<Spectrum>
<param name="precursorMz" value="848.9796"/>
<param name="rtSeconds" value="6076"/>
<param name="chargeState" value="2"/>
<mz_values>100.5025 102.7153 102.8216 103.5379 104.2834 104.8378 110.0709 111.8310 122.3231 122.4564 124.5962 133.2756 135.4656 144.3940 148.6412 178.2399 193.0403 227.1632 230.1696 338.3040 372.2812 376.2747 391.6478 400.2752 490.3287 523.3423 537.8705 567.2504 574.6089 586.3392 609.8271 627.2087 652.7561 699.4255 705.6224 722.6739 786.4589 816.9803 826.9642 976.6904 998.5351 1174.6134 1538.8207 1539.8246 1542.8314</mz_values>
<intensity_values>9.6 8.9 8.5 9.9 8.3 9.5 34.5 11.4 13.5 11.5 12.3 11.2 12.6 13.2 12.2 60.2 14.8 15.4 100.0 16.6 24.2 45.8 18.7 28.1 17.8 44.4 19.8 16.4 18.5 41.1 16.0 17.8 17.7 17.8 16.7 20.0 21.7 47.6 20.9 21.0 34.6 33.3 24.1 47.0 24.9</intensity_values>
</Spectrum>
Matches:
1. [TMT6plex]-GLGEISTASEFK[TMT6plex] (99%)
PTMs: a TMT 6/10/11-plex tag on the N-terminus and a TMT 6/10/11-plex tag on K12
Theoretical neutral mass: 1695.9449 Da
Precursor mass error: -0.1 ppm
Explained intensity: 37%
Precursor neutral mass: 1695.945 Da
Order taken from the database: G1-L2, G3-E4, T7-E10
Ion assignments:
m/z 230.1696: intact tag
m/z 376.2747: y1
m/z 523.3423: y2
m/z 586.3392: b4
m/z 998.5351: y7
m/z 1174.6134: b10
m/z 400.2752: b2
m/z 372.2812: a2
m/z 786.4589: b6
m/z 699.4255: b5

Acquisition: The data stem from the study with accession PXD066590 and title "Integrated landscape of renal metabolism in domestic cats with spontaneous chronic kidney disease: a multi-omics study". The sample under study is from Felis catus. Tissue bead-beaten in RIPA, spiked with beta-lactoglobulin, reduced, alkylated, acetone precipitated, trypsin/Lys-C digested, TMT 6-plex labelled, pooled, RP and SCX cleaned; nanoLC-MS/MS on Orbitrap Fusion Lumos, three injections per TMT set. Conditions of this sample: material: kidney medulla. The digestion used trypsin. The experiment used Orbitrap Fusion Lumos as its mass spectrometer.